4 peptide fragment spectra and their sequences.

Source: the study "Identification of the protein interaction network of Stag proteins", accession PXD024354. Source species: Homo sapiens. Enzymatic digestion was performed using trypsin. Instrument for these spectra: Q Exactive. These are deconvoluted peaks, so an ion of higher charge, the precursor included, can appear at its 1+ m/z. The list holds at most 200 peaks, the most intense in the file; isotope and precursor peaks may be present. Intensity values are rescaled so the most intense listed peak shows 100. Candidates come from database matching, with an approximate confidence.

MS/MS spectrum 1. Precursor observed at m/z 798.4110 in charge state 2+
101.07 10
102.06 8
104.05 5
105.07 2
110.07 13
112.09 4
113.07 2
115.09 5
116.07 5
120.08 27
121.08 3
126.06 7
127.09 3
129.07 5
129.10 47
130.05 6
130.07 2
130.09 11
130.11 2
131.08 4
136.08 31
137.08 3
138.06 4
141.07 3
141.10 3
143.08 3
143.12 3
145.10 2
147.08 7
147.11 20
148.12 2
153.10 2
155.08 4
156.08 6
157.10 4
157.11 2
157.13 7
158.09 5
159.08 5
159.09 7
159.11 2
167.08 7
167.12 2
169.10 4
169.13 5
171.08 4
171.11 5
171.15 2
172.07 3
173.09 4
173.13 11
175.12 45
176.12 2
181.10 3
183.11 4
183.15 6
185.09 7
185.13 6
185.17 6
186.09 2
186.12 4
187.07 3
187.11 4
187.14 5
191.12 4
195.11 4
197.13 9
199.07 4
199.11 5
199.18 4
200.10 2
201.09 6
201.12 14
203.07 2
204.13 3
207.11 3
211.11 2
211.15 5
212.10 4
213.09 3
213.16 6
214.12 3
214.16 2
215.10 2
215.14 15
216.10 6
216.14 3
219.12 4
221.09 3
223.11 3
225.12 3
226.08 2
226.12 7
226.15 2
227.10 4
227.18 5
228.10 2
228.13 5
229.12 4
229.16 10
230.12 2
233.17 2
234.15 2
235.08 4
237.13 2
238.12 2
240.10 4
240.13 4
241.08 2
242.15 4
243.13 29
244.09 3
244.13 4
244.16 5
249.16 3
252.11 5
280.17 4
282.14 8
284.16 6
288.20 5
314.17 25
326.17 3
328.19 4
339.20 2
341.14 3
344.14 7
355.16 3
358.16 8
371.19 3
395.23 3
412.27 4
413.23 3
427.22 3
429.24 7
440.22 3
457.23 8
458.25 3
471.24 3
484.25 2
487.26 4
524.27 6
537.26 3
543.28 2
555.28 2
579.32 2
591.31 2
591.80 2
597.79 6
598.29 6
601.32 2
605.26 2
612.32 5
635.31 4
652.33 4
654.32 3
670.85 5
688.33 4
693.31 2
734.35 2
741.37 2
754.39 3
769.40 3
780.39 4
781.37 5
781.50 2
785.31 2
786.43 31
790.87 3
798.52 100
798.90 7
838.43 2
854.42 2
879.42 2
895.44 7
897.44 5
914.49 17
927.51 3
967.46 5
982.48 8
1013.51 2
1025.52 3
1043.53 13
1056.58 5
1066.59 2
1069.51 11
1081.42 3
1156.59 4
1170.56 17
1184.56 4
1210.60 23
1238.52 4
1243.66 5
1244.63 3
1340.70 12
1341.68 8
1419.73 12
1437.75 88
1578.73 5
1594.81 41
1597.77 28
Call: ASPPSLEQPYLTHR 99%
Theoretical neutral mass: 1594.8104 Da | Bond coverage: 9 of 13 | Protein's organism: Homo sapiens
Fragment matches: 101.07 is immonium Q; 102.06 is immonium E; 110.07 is immonium H; 112.09 is immonium R-NH3; 131.08 is a2; 136.08 is immonium Y; 137.08 is immonium Y+i; 141.07 is b2-H2O; 157.11 is y1-H2O; 158.09 is y1-NH3; 159.08 is b2; 175.12 is y1; 176.12 is y1+i; 228.13 is a3; 238.12 is b3-H2O; 282.14 is int(SPP); 355.16 is int(EQP); 395.23 is int(PPSL); 413.23 is y3; 427.22 is int(PSLE); 440.22 is b5; 524.27 is int(PPSLE); 555.28 is int(PSLEQ); 652.33 is int(PPSLEQ); 670.85 is y11(2+); 754.39 is y13-NH3(2+); 769.40 is y6-NH3; 786.43 is y6; 914.49 is y7; 1025.52 is y8-H2O; 1043.53 is y8; 1243.66 is y10; 1340.70 is y11; 1419.73 is y12-H2O; 1437.75 is y12

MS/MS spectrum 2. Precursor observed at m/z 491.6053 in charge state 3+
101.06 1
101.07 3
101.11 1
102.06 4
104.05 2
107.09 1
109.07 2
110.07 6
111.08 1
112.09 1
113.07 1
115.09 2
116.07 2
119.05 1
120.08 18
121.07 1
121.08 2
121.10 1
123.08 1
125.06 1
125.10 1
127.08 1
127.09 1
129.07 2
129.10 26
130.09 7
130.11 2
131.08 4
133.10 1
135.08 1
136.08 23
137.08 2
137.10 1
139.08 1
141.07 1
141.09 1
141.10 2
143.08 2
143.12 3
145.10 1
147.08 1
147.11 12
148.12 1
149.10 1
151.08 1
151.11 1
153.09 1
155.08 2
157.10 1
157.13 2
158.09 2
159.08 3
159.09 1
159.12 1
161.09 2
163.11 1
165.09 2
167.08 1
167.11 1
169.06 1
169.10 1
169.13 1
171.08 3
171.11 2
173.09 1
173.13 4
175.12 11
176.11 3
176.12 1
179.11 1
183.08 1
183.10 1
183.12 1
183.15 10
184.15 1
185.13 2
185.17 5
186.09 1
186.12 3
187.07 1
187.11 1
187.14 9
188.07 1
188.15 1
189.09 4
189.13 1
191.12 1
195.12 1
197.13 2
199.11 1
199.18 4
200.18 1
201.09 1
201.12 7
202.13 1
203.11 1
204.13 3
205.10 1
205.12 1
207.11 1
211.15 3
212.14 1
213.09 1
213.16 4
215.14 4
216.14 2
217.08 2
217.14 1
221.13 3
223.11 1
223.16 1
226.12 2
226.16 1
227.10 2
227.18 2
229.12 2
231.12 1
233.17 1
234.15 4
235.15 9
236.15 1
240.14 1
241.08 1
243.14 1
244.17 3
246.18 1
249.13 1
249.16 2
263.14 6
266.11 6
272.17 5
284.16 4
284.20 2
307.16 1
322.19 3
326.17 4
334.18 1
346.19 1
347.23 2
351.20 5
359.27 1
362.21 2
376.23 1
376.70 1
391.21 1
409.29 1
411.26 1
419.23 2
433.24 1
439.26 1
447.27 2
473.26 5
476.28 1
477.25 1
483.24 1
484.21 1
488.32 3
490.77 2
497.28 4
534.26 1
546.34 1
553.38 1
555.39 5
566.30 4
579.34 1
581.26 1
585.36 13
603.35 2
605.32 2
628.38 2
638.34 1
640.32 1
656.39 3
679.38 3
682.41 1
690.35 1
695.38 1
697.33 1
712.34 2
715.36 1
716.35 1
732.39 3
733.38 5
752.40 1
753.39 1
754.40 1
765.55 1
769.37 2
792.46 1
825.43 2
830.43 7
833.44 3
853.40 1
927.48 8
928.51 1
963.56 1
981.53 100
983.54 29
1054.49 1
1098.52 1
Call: AVLGRWPLEEFR 90%
Theoretical neutral mass: 1471.7936 Da | Bond coverage: 6 of 11 | Protein's organism: Homo sapiens
Fragment matches: 102.06 is immonium E; 112.09 is immonium R-NH3; 120.08 is immonium F; 121.08 is immonium F+i; 143.12 is a2; 158.09 is y1-NH3; 159.09 is immonium W; 171.11 is b2; 175.12 is y1; 176.12 is y1+i; 226.12 is y3(2+); 249.16 is b5(2+); 284.20 is b3; 322.19 is y2

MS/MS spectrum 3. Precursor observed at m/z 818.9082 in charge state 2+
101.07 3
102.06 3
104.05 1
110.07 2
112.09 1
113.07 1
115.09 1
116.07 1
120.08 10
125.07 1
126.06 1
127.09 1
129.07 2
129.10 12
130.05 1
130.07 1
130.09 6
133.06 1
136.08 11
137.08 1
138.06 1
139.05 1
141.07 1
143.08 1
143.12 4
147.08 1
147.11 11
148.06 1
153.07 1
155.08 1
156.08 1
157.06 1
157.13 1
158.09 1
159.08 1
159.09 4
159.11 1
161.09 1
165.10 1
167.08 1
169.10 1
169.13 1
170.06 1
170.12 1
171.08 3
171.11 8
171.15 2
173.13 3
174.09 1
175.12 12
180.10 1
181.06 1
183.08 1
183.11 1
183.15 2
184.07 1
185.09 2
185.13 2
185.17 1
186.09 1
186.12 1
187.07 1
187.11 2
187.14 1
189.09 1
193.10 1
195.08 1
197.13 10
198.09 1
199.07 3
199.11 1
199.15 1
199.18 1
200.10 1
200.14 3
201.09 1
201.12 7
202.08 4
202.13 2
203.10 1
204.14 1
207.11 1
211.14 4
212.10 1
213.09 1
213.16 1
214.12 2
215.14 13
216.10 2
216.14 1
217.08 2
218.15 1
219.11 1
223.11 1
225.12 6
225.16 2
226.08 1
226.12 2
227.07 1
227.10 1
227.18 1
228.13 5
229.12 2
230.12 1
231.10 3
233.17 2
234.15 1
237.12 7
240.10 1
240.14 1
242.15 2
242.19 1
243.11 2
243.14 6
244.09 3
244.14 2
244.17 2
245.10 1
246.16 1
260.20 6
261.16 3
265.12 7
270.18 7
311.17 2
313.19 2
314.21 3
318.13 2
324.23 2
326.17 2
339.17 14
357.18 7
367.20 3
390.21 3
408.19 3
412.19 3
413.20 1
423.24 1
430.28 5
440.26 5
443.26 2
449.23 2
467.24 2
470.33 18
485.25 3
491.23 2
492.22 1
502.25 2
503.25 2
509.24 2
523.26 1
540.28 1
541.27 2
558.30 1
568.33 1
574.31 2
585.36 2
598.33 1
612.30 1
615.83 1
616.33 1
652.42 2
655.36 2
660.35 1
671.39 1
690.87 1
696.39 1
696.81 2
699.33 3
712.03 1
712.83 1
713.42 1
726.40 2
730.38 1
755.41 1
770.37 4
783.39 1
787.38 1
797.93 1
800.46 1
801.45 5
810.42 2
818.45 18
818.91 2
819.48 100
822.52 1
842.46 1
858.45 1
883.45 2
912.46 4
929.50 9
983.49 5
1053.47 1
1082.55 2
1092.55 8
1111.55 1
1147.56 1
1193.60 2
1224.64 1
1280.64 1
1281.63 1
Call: ELNSTYSEQDPLLK 99%
Theoretical neutral mass: 1635.7992 Da | Bond coverage: 11 of 13 | Protein's organism: Homo sapiens
Fragment matches: 101.07 is immonium Q; 102.06 is a1; 129.10 is y1-H2O; 130.09 is y1-NH3; 136.08 is immonium Y; 137.08 is immonium Y+i; 147.11 is y1; 215.14 is a2; 216.14 is a2+i; 225.12 is b2-H2O; 242.19 is y2-H2O; 243.14 is b2; 244.14 is b2+i; 260.20 is y2; 324.23 is int(PLL); 326.17 is int(DPL); 339.17 is b3-H2O; 357.18 is b3; 470.33 is y4; 585.36 is y5; 696.39 is y6-NH3; 713.42 is y6; 818.91 is p(2+); 842.46 is y7; 929.50 is y8; 1092.55 is y9; 1193.60 is y10; 1280.64 is y11

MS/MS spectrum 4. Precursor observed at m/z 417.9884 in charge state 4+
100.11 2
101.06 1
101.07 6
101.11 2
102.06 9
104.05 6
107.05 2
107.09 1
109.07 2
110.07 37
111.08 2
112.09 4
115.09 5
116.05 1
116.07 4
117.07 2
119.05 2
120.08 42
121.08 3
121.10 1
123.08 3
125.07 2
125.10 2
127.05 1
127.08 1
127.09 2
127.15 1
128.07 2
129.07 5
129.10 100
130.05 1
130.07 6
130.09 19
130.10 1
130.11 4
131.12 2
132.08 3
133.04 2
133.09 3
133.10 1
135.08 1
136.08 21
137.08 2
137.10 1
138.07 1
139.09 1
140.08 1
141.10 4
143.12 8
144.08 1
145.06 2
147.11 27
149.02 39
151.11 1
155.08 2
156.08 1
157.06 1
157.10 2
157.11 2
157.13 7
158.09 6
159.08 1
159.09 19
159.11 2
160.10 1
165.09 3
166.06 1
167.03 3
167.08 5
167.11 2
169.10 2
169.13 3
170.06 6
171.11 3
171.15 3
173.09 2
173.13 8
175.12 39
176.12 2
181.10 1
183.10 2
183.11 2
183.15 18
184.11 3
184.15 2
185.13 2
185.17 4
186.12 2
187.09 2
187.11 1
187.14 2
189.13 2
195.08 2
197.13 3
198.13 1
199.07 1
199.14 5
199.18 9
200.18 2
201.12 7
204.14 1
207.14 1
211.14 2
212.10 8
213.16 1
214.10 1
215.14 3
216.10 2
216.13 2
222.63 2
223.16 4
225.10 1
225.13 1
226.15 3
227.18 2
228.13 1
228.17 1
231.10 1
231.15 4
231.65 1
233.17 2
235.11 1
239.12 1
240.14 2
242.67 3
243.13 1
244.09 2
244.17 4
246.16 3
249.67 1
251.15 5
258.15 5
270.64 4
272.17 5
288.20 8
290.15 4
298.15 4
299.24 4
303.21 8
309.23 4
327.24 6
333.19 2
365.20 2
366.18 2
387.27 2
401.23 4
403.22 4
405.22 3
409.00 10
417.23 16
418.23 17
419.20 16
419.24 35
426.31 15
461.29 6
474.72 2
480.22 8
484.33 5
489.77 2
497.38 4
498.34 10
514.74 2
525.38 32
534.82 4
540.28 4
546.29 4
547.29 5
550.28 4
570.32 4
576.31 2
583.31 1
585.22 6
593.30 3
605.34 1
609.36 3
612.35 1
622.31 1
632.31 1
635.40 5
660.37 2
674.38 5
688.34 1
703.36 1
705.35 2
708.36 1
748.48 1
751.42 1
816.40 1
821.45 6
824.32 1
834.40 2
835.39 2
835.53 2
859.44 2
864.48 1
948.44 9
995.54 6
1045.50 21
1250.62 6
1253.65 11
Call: KVVVVVPNEEDWKK 99%
Theoretical neutral mass: 1667.9247 Da | Bond coverage: 11 of 13 | Protein's organism: Homo sapiens
Fragment matches: 101.11 is a1; 102.06 is immonium E; 129.10 is y1-H2O; 130.09 is y1-NH3; 147.11 is y1; 159.09 is immonium W; 160.10 is immonium W+i; 200.18 is a2; 211.14 is b2-NH3; 222.63 is y3-NH3(2+); 228.17 is b2; 231.15 is y3(2+); 231.65 is y3(2+)+i; 299.24 is a3; 309.23 is b3-H2O; 327.24 is b3; 426.31 is b4; 461.29 is y3; 474.72 is y7(2+); 497.38 is a5; 514.74 is y8-NH3(2+); 525.38 is b5; 576.31 is y4; 585.22 is int(PNEED); 705.35 is y5; 816.40 is y6-H2O; 834.40 is y6; 948.44 is y7; 1045.50 is y8